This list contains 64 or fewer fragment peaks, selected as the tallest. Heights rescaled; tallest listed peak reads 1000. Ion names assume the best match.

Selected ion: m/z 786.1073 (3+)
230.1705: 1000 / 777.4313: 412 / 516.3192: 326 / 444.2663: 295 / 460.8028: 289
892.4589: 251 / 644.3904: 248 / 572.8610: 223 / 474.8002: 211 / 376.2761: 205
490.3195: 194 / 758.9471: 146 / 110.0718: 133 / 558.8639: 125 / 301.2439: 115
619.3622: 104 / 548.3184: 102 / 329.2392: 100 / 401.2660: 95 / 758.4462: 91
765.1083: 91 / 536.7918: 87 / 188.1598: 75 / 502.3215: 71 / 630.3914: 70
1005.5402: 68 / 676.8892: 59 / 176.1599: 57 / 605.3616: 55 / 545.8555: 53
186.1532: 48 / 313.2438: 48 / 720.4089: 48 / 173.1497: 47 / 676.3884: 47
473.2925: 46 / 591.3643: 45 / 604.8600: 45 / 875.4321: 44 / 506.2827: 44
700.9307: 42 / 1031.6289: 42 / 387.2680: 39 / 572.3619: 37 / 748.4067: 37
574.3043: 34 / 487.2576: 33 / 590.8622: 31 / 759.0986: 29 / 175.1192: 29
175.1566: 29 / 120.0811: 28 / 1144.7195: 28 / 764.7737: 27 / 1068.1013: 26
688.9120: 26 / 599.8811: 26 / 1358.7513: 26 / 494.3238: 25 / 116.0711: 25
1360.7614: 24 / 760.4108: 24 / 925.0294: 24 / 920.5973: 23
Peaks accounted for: intact tag = 230.1705; y(5) = 777.4313; b(2) = 444.2663; y(6) = 892.4589; b(4)++ = 474.8002; y(1) = 376.2761; y(2) = 490.3195; a(1) = 301.2439; y(3) = 619.3622; b(5)++ = 548.3184; b(1) = 329.2392; b(3)++ = 401.2660; y(7) = 1005.5402; b(7)++ M+1 = 676.8892; b(6)++ M+1 = 605.3616; y(4) = 720.4089; b(7)++ = 676.3884; y(2)-NH3 = 473.2925; b(6)++ = 604.8600; y(6)-NH3 = 875.4321; b(5)-CH4SO = 1031.6289; imm F = 120.0811; b(6)-CH4SO = 1144.7195; prec-CH4SO+++ = 764.7737; y(5)-NH3 = 760.4108
Plausible peptides:
1. [TMT6plex]-VDK[TMT6plex]FM[Oxidation]IE[Methyl]LDGTENK[TMT6plex] 90%
Modifications: a TMT 6/10/11-plex tag on the N-terminus, a TMT 6/10/11-plex tag on K3, oxidation on M5, methylation on E7 and a TMT 6/10/11-plex tag on K14
Monoisotopic mass: 2355.2964 Da
Matched intensity: 56%
Cleavages seen: 13 of 13
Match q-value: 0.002
Source protein: Beta-enolase (Eno3, P21550)
Species: Mus musculus
Neutral mass: 2355.300 Da
Residues whose order the peaks leave open: none

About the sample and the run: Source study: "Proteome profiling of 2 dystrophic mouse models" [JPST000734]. Organism: Mus musculus. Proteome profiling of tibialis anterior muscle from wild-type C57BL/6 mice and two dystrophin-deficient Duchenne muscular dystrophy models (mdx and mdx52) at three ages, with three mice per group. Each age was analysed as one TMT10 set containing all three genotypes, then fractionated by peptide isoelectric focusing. The sample: strain: C57BL/6 background; material: tibialis anterior muscle; health: mixed: healthy and Duchenne muscular dystrophy models; time: 80 weeks of age; multiplexed genotypes: wild type, mdx, mdx52 (3 mice each); fraction: IEF fraction 43. Digested with trypsin. Instrument = Q Exactive; fragmentation = HCD.